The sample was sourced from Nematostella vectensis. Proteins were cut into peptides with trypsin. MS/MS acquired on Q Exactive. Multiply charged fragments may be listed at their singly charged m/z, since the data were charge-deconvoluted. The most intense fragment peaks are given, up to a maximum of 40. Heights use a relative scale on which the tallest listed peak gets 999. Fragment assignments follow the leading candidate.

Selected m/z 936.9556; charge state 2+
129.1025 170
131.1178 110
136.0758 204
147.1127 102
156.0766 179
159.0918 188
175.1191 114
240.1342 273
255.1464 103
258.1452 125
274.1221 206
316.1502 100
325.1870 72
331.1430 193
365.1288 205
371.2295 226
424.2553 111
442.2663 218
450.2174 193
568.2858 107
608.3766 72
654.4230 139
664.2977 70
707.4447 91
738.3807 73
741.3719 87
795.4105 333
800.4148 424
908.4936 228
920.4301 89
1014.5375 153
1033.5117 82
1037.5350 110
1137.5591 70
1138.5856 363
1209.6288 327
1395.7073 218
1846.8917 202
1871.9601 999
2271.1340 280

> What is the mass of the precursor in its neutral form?
1871.897 Da, from (m/z − 1.00728) × 2.

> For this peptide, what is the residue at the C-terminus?
The residue is histidine (H).

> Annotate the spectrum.
156.0766 [y1] | 159.0918 [immonium W] | 255.1464 [y2] | 274.1221 [b2] | 331.1430 [b3] | 365.1288 [int C[Carbamidomethyl]GF] | 568.2858 [y5] | 664.2977 [b5] | 738.3807 [y7] | 795.4105 [y8] | 800.4148 [y15²⁺] | 908.4936 [y9] | 1037.5350 [y10] | 1138.5856 [y11] | 1209.6288 [y12] | 1395.7073 [y13]

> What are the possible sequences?
#1 LC[Carbamidomethyl]GFWATELGGLNQAVH (99%)

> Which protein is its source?
NIPSNAP domain-containing protein (NEMVEDRAFT_v1g186249, A7S6D8), residues 65 to 81.

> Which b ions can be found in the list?
b2, b3 and b5.